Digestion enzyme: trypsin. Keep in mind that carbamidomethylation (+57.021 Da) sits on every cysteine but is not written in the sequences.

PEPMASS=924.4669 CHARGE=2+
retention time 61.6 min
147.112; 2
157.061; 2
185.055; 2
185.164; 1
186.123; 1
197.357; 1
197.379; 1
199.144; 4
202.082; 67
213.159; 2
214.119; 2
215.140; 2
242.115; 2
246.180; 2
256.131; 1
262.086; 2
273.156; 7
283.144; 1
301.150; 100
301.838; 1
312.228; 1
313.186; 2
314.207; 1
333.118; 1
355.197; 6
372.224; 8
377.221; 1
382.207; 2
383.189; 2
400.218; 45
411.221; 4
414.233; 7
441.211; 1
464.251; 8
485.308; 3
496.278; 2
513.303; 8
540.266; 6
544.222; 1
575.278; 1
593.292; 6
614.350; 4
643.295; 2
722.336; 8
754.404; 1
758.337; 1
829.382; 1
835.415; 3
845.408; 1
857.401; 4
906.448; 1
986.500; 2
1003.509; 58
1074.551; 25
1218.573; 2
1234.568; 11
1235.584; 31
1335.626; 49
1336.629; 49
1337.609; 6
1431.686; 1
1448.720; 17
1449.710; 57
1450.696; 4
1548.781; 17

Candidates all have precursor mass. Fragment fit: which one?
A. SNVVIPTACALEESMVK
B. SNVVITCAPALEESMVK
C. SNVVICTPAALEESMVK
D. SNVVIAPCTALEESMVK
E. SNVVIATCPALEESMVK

The answer is B.

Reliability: 99%
Assigned peaks:
147.112	y1
246.180	y2
377.221	y3
464.251	y4
593.292	y5
722.336	y6
835.415	y7
906.448	y8
1003.509	y9
1074.551	y10
1234.568	y11
1335.626	y12
1448.720	y13
202.082	b2
301.150	b3
400.218	b4
513.303	b5
614.350	b6
845.408	b8
575.278	y5-18
1431.686	y13-17
185.055	b2-17
283.144	b3-18
382.207	b4-18
383.189	b4-17
496.278	b5-17
273.156	a3
372.224	a4
485.308	a5
185.164	int. VI-28
186.123	int. NV-28
199.144	int. VV
213.159	int. VI
214.119	int. NV
215.140	int. IT
262.086	int. TC
312.228	int. VVI
313.186	int. NVV
314.207	int. VIT
411.221	int. PALE
540.266	int. PALEE
1336.629	y12 M+1